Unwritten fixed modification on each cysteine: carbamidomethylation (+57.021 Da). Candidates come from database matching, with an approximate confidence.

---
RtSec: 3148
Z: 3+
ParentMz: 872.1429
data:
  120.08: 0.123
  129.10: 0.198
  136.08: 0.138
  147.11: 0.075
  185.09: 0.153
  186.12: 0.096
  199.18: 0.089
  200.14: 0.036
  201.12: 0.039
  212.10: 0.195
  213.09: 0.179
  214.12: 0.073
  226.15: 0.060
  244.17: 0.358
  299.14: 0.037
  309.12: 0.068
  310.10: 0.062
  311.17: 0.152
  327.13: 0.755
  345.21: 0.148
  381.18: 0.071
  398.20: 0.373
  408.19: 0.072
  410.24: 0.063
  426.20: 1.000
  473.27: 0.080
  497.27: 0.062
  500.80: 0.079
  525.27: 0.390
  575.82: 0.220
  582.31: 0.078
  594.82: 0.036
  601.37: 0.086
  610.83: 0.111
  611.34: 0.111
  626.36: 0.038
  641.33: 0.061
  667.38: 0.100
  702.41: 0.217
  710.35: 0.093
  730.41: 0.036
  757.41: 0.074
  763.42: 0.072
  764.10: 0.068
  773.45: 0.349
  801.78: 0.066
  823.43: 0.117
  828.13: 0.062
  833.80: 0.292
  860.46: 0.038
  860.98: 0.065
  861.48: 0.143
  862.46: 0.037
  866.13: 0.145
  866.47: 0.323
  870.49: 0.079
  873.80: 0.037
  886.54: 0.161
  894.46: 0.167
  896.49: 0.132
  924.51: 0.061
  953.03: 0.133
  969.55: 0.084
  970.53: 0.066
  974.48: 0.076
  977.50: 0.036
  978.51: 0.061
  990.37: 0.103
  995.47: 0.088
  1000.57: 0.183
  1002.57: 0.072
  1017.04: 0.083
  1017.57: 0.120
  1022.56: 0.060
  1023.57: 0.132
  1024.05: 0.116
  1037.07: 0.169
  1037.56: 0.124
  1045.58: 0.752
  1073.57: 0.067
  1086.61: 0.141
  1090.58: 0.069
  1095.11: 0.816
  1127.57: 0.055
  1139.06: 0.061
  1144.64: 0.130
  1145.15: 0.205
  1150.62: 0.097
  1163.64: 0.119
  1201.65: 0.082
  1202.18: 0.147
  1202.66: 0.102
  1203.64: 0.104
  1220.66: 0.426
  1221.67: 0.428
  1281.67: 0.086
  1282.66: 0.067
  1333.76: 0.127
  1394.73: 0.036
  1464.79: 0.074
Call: DPNVVGQLAKQMIGYNLATKQTPK
Confidence: 99%
Competing matches: -
Elemental formula: C115H192N32O35S
Calculated monoisotopic mass: 2613.3949 Da
Share of listed intensity explained: 81%
Cleavages seen: 22 of 23
Source protein: Succinate--CoA ligase [GDP-forming] subunit beta, mitochondrial (SUCLG2, Q96I99)
Species: Homo sapiens
Ion assignments:
| m/z | ion |
|---|---|
| 147.11 | y1 |
| 244.17 | y2 |
| 345.21 | y3 |
| 473.27 | y4 |
| 601.37 | y5 |
| 702.41 | y6 |
| 773.45 | y7 |
| 886.54 | y8 |
| 1000.57 | y9 |
| 500.80 | y9^2 |
| 1163.64 | y10 |
| 1220.66 | y11 |
| 610.83 | y11^2 |
| 1333.76 | y12 |
| 667.38 | y12^2 |
| 1464.79 | y13 |
| 860.98 | y15^2 |
| 896.49 | y16^2 |
| 953.03 | y17^2 |
| 1045.58 | y19^2 |
| 1095.11 | y20^2 |
| 1144.64 | y21^2 |
| 1201.65 | y22^2 |
| 833.80 | y23^3 |
| 213.09 | b2 |
| 327.13 | b3 |
| 426.20 | b4 |
| 525.27 | b5 |
| 710.35 | b7 |
| 823.43 | b8 |
| 894.46 | b9 |
| 1022.56 | b10 |
| 1150.62 | b11 |
| 575.82 | b11^2 |
| 1281.67 | b12 |
| 641.33 | b12^2 |
| 1394.73 | b13 |
| 129.10 | y1-H2O |
| 226.15 | y2-H2O |
| 1202.66 | y11-H2O |
| 1203.64 | y11-NH3 |
| 1037.07 | y19-NH3^2 |
| 1086.61 | y20-NH3^2 |
| 309.12 | b3-H2O |
| 310.10 | b3-NH3 |
| 408.19 | b4-H2O |
| 185.09 | a2 |
| 299.14 | a3 |
| 398.20 | a4 |
| 497.27 | a5 |
| 866.13 | precursor-H2O^3 |
| 866.47 | precursor-NH3^3 |
| 186.12 | NV-CO internal |
| 200.14 | AK internal |
| 212.10 | PN internal |
| 214.12 | NV internal |
| 311.17 | PNV internal |
| 410.24 | PNVV internal |
| 136.08 | Imm-Y |
| 611.34 | y11^2 iso1 |
| 1145.15 | y21^2 iso1 |
| 1221.67 | y11 iso1 |

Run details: Sampled organism(s): Homo sapiens. The protease here was trypsin. Peptide fragmentation: HCD.